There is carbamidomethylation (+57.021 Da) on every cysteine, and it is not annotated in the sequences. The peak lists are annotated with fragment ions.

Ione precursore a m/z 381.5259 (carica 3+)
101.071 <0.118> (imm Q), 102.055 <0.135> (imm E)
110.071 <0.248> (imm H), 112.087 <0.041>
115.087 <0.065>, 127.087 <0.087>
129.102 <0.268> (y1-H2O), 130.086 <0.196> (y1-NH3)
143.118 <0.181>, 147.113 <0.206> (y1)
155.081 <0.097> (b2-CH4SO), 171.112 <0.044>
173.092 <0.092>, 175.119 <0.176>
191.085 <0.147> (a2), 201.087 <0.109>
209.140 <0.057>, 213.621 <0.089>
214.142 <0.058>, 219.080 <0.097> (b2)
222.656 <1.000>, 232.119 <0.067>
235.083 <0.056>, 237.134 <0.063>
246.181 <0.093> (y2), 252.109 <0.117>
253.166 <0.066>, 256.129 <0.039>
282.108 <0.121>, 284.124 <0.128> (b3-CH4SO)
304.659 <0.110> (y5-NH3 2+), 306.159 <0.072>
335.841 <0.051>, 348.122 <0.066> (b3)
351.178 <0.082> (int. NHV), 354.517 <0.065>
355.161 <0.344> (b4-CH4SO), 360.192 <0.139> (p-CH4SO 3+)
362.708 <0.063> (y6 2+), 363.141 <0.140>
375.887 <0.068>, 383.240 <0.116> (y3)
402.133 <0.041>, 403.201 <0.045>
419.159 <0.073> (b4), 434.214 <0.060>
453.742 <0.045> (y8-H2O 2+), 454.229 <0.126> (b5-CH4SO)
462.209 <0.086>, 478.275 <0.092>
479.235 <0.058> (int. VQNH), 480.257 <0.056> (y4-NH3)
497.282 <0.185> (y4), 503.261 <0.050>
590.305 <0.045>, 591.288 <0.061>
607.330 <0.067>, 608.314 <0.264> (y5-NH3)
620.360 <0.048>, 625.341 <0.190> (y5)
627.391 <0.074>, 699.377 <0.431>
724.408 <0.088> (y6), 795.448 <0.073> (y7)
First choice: M[Oxidation]AEAVQNHVK (near certain)
PTMs: oxidation on M1
Calculated mass: 1141.5550 Da
Error: +0.8 ppm
Explained intensity: 49%
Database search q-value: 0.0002
Protein: Thioredoxin reductase 2, mitochondrial (TXNRD2, Q9NNW7)
Residues: 128-137
Protein's organism: Homo sapiens
Order not shown by the fragments: M1-A2

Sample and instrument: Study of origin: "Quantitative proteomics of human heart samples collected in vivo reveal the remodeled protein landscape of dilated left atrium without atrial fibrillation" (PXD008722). The biological source of the sample is Homo sapiens. Conditions of this sample: material: right atrium biopsy; clinical group: mitral valve regurgitation; fraction: 1. enzyme=trypsin. Instrument: Q Exactive, HCD.